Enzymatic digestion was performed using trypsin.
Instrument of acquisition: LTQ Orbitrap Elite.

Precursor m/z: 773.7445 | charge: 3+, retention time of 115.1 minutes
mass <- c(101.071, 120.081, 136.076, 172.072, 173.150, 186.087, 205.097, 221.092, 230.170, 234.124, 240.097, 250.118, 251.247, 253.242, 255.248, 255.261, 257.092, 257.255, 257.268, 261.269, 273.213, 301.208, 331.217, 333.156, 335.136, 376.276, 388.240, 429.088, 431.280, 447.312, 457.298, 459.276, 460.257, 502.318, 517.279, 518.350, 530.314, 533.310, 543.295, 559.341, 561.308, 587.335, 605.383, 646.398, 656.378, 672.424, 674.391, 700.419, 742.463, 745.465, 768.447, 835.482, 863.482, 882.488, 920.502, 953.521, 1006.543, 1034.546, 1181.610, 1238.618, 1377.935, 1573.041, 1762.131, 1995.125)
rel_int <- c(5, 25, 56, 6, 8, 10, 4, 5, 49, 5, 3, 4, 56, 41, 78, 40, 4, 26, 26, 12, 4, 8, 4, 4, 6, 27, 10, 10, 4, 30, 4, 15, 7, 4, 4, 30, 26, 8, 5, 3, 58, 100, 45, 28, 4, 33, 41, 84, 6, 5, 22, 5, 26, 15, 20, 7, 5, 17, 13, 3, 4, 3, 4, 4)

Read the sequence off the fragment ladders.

A neutral mass of 2318.212 Da follows from the precursor at m/z 773.7445 with charge 3+.

y ions in order from the C-terminus, measured from water plus a proton (19.018):
y1 376.276: +357.258 = K(+229.16)
y2 447.312: +71.036 = A
y3 518.350: +71.038 = A
y4 605.383: +87.033 = S
y5 768.447: +163.064 = Y
y6 882.488: +114.041 = N
y7 953.521: +71.033 = A
Between the last y ion and the whole peptide (MH+): 1365.70 = an unread stretch

Series: b; read from: N-terminus; start: a proton (1.007):
b1 301.208: +300.201 = A with the terminal +229.16
b2 388.240: +87.032 = S
b3 459.276: +71.036 = A
b4 530.314: +71.038 = A
b5 587.335: +57.021 = G
b6 700.419: +113.084 = L/I
b7 863.482: +163.063 = Y
b8 920.502: +57.020 = G
b9 1034.546: +114.044 = N
b10 1181.610: +147.064 = F

Given the precursor mass, the b ion at 1181.610 and the y ion at 953.521 break bonds that are 185.10 apart: a mass that would fit A + N, or G + Q

Putting the steps together: [TMT6plex]-ASAAGLYGNF[185.10 Da]ANYSAAK[TMT6plex]. This is not a full sequence. Any L could be I.

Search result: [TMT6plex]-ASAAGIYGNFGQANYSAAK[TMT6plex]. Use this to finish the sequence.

185.10 Da is GQ, whose residues add up to 185.080.
The whole peptide comes to 2318.206 Da, against 2318.212 measured.

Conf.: 0.99
Peak labels: 587.335: b(5) | 700.419: b(6) | 136.076: immonium Y | 230.170: tag ion | 605.383: y(4) | 672.424: a(6) | 518.350: y(3) | 447.312: y(2) | 376.276: y(1) | 863.482: b(7) | 530.314: b(4) | 120.081: immonium F | 768.447: y(5) | 920.502: b(8) | 1034.546: b(9) | 882.488: y(6) | 459.276: b(3) | 1181.610: b(10) | 186.087: internal GQ | 388.240: b(2) | 301.208: b(1) | 953.521: y(7) | 172.072: internal GN | 335.136: internal YGN | 835.482: a(7) | 101.071: immonium Q | 221.092: internal YG | 205.097: internal FG | 273.213: a(1) | 431.280: a(3) | 333.156: internal FGQ | 502.318: a(4) | 559.341: a(5)